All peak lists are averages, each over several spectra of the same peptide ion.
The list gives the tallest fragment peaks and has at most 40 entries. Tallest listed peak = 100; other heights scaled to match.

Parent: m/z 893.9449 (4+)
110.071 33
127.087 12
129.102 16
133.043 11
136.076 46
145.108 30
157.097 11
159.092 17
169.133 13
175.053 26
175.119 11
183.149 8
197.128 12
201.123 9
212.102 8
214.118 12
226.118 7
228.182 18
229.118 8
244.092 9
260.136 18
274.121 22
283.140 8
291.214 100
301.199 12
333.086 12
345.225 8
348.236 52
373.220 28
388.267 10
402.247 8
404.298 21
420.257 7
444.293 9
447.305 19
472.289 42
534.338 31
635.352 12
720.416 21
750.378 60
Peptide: [+144.1021]-DIVYDPVC[+57.0215]GDANEEEEK[+144.1021]NNLFIWSVGK[+144.1021]
Assignment confidence: 90%
Mods: an iTRAQ 4-plex tag on the N-terminus, carbamidomethylation on C8, an iTRAQ 4-plex tag on K17 and an iTRAQ 4-plex tag on K27
Chemical formula: C150[13C]9H242N37[15N]3O51S
Residues whose order the peaks leave open: P6-I22
Fragment matches: 291.21 y1; 750.38 b5; 348.24 y2; 136.08 imm. Y; 472.29 b3; 534.34 y4; 145.11 tag ion; 373.22 b2; 274.12 int(WS); 720.42 y5; 447.31 y3; 260.14 b1; 159.09 imm. W; 129.10 int(VG-CO); 169.13 int(PV-CO); 635.35 b4; 333.09 int(C[+57.0215]GD); 197.13 int(PV); 133.04 imm. C(cam); 157.10 int(VG); 444.29 a3; 244.09 int(NE); 345.23 a2; 402.25 int(EK[+144.1021])

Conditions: Organism of origin: Plasmodium falciparum. Peptide fragmentation: HCD.